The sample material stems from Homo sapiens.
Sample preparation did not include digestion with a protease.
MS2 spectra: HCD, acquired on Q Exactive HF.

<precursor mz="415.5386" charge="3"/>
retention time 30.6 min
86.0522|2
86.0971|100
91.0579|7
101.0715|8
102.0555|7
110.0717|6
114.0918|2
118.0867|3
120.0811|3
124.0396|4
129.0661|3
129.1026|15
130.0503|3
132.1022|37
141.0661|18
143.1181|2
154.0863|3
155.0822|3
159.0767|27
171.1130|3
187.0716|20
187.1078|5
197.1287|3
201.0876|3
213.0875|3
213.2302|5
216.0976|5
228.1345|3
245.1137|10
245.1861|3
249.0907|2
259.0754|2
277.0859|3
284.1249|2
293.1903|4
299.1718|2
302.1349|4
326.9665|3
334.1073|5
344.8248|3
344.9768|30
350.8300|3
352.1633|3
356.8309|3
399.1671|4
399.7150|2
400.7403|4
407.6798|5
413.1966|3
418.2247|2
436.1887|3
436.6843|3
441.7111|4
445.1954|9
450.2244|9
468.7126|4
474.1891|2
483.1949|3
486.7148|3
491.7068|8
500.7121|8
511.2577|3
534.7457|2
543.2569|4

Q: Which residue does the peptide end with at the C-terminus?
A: L/I, leucine or isoleucine.

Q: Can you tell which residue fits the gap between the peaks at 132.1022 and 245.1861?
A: The distance between the peaks is 113.0839, which fits the residue mass of leucine or isoleucine (L/I), 113.0841.

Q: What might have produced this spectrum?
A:
#1 GEM[Oxidation]EGKHSQIL 99%

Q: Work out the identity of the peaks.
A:
y1 +L	132.1022
y2 +I	245.1861
y5 2+ +HSQ	299.1718
b2 +GE	187.0716
b3 +M[Oxidation]	334.1073
b8 2+	436.6843
b9 2+ +Q	500.7121
y1-H2O	114.0918
b9-H2O 2+	491.7068
a2	159.0767
int SQ	216.0976
int EM[Oxidation]-CO	249.0907
int EM[Oxidation]-H2O	259.0754
int EM[Oxidation]	277.0859
imm L/I	86.0971
imm Q	101.0715
imm E	102.0555
imm H	110.0717

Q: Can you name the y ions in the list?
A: y1, y2 and y5.